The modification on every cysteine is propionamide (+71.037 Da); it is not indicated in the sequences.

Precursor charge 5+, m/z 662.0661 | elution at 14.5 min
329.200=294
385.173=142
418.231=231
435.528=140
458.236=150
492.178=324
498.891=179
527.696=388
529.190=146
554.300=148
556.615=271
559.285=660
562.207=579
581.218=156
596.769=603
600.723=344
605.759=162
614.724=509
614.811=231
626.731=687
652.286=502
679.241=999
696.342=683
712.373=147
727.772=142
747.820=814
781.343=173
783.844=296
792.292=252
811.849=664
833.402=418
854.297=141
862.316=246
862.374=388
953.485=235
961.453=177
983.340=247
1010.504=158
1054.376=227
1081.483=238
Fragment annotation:
ion	m/z
internal PETG	385.173
y4	458.236
b8(2+)	492.178
y12(3+)	498.891
b9(2+)	527.696
y5	559.285
b14(3+)	562.207
b15(3+)	581.218
y10(2+)	596.769
b10(2+)	614.724
y11-17(2+)	652.286
b11(2+)	679.241
y6	696.342
b12(2+)	727.772
y12(2+)	747.820
b13(2+)	792.292
y14(2+)	811.849
y7	833.402
b7	854.297
b15-18(2+)	862.316
y15(2+)	862.374
y8	961.453
b8	983.340
b9	1054.376
Sequences that fit:
* CSCHGHSEACEPETGACQGCQHHTEGPR | 99%
Modifications: only the fixed ones; Chemical formula: C128H196N46O48S5; Calculated monoisotopic mass: 3305.2914 Da; Error: +0.8 ppm; Bonds covered: 16 of 27; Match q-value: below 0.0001; Order taken from the database: C1-S7, C17-Q18, G19-C20, E25-R28

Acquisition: Organism: Homo sapiens. Experimental condition: material: cerebral cortex; clinical group: Alzheimer disease; extract: sarkosyl-insoluble fraction. Cleavage enzyme: trypsin. Measurements were performed with timsTOF Pro as the instrument.